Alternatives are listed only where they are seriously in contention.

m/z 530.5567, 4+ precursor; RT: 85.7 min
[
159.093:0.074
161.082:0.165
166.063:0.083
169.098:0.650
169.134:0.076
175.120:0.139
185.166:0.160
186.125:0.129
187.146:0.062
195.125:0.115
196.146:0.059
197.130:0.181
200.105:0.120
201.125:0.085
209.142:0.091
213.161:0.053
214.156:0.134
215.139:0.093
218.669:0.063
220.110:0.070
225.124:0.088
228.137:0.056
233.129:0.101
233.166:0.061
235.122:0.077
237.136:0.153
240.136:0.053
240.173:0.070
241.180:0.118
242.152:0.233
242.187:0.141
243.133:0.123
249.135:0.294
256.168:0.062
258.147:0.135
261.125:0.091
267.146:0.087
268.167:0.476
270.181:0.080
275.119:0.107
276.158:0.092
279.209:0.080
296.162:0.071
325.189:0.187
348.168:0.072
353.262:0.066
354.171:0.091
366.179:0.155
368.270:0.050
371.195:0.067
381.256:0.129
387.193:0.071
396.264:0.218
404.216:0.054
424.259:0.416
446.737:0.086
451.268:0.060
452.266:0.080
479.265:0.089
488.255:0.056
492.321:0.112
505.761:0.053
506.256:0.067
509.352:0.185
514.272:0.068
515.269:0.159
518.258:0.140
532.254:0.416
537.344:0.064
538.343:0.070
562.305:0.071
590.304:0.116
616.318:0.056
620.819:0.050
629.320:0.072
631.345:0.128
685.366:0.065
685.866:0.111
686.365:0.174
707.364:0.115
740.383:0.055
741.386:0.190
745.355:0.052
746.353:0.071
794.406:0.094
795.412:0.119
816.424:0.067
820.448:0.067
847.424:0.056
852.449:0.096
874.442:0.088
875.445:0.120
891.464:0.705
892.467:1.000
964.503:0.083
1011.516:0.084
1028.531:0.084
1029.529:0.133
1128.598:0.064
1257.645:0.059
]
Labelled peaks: 197.13 b4-NH3²⁺ | 242.19 b2 | 258.15 y2-H2O | 276.16 y2 | 387.19 y3-NH3 | 404.22 y3 | 492.32 b5-NH3 | 505.76 y8-H2O²⁺ | 506.26 y8-NH3²⁺ | 509.35 b5 | 518.26 y4 | 537.34 b10-H2O²⁺ | 631.35 y5 | 685.37 y11²⁺ | 740.38 y12-H2O²⁺ | 794.41 y6 | 874.44 y7-NH3 | 891.46 y7 | 1011.52 y8-NH3 | 1028.53 y8
Best hit: IKPAVLQIEVHPYLNQEK
Confidence: secure
Elemental formula: C98H159N25O27
Monoisotopic mass: 2118.1837 Da
Precursor error: +6.6 ppm
Intensity explained: 20%
Cleavages seen: 10 of 17
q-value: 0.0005
Neutral mass: 2118.198 Da
Residues the ladder does not order: I1-K2, P3-V5, L6-Q7, I8-V10, E17-K18

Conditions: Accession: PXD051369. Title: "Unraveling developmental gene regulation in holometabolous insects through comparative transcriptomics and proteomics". The specimen is from Bombyx mori. Recorded for this sample: material: whole animal; time: egg, freshly laid (white); stage: egg. Proteins were proteolysed with trypsin. Tandem mass spectra were obtained on Orbitrap Exploris 480 by means of HCD fragmentation.